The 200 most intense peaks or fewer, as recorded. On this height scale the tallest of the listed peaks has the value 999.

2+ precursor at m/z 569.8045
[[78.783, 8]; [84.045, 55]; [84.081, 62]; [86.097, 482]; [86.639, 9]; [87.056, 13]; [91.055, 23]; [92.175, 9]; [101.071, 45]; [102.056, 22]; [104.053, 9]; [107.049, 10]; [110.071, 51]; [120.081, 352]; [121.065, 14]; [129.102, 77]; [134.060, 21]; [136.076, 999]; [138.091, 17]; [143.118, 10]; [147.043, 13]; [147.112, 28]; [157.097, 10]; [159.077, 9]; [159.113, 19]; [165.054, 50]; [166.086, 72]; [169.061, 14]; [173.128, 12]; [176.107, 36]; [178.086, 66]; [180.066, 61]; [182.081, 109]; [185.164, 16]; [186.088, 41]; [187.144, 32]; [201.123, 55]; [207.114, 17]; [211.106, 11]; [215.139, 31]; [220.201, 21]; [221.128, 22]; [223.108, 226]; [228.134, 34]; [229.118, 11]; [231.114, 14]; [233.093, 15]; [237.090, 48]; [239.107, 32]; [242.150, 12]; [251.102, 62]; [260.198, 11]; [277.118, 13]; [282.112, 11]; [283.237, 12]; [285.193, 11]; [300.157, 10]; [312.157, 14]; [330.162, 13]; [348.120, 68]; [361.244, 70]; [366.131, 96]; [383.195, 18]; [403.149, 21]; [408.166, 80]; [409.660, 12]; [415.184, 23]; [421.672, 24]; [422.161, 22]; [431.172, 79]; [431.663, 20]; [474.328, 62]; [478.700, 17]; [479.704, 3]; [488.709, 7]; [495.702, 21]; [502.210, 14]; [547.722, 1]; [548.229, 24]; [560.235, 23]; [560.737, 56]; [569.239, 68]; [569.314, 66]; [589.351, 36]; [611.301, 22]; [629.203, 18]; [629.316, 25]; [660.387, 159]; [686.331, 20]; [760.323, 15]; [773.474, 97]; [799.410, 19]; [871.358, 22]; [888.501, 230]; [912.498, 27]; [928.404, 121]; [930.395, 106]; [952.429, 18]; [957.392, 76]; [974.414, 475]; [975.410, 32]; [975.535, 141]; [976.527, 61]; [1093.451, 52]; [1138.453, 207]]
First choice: YSDLADLTLK
Reliability: 0.99
Mods: none
Elemental formula: C51H83N11O18
Calculated mass: 1137.5918 Da
Error: +2.4 ppm
Intensity explained: 48%
Bond coverage: 9 of 9
Species: Homo sapiens
Observed mass: 1137.594 Da
Order not shown by the fragments: none
Fragment matches: 84.081: K-NH3 immonium, 86.097: L/I immonium, 129.102: y1-H2O, 136.076: Y immonium, 147.112: y1, 187.144: LT-CO internal, 201.123: DL-CO internal, 215.139: LT internal, 223.108: a2, 229.118: DL internal, 233.093: b2-H2O, 251.102: b2, 260.198: y2, 300.157: DLA internal, 312.157: DLT-H2O internal, 330.162: DLT internal, 348.120: b3-H2O, 361.244: y3, 366.131: b3, 415.184: DLAD internal, 474.328: y4, 589.351: y5, 660.387: y6, 773.474: y7, 888.501: y8, 975.535: y9

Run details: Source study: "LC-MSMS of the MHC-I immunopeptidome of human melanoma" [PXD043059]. The sample analysed here came from Homo sapiens. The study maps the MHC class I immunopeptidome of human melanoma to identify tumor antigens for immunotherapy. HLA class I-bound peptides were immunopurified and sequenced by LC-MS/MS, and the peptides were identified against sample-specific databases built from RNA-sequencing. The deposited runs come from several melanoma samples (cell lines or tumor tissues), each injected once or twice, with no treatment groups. Measurement was carried out with no protease digestion. Instrument | orbitrap.